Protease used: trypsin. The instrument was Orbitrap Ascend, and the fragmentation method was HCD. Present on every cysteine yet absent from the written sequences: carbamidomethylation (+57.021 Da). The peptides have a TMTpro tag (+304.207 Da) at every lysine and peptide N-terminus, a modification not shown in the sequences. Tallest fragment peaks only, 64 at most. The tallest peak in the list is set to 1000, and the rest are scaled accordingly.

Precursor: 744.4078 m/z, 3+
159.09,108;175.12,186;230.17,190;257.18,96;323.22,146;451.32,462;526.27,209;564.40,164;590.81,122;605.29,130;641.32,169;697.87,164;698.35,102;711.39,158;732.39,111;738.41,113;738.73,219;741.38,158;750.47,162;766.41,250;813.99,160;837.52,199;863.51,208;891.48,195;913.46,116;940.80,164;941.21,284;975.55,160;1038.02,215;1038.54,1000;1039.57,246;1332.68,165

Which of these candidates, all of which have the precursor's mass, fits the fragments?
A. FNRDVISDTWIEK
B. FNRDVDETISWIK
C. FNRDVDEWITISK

Select B (FNRDVDETISWIK).

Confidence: 99%
Ions assigned: {"immonium W": 159.09, "y1": 451.32, "b6++": 526.27, "y2": 564.40, "b7++": 590.81, "b8++": 641.32, "b9++": 697.87, "b10-H2O++": 732.39, "precursor-H2O+++": 738.41, "precursor-NH3+++": 738.73, "b10++": 741.38, "y4": 837.52}